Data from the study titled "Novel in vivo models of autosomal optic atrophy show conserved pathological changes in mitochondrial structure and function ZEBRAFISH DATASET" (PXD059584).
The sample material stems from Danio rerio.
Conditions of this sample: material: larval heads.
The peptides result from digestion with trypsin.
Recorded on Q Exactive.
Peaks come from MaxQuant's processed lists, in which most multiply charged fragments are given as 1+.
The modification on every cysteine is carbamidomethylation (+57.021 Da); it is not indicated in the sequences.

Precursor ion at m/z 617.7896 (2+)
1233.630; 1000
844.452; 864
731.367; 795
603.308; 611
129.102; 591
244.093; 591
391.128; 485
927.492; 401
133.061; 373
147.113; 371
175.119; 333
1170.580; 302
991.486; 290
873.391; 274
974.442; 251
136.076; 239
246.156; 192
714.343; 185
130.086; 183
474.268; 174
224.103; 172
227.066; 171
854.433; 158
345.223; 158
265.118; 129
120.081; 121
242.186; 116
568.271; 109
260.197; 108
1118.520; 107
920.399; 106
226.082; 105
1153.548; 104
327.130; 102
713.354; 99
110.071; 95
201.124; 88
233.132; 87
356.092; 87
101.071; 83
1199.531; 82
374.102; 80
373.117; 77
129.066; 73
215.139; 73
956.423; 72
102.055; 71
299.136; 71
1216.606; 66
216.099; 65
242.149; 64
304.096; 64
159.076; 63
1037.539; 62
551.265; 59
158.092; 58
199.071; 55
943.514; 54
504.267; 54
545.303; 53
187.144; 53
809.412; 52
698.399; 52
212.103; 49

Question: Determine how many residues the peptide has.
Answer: Residue count: 10.

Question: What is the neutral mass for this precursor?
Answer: 1233.565 Da. Working: subtract the proton mass 1.00728 from the m/z, then multiply by 2.

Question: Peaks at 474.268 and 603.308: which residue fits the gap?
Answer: The gap amounts to 129.040; the matching residue is glutamate (E) at residue mass 129.043.

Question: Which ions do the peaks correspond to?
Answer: y1 175.12, y2 246.16, y3 345.22, y4 474.27, y5 603.31, y6 731.37, y7 844.45, y8 991.49, b2 244.09, b3 391.13, y1-NH3 158.09, y6-H2O 713.35, y6-NH3 714.34, y8-CH4SO 927.49, y9-H2O^2+ 551.27, b2-H2O 226.08, b2-NH3 227.07, b3-CH4SO 327.13, b3-H2O 373.12, b3-NH3 374.10, b5-CH4SO 568.27, a2 216.10, internal LQ 242.15, imm Q 101.07, imm E 102.06

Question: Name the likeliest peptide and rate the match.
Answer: DQM[Oxidation]LQEEVAR [high, 99%]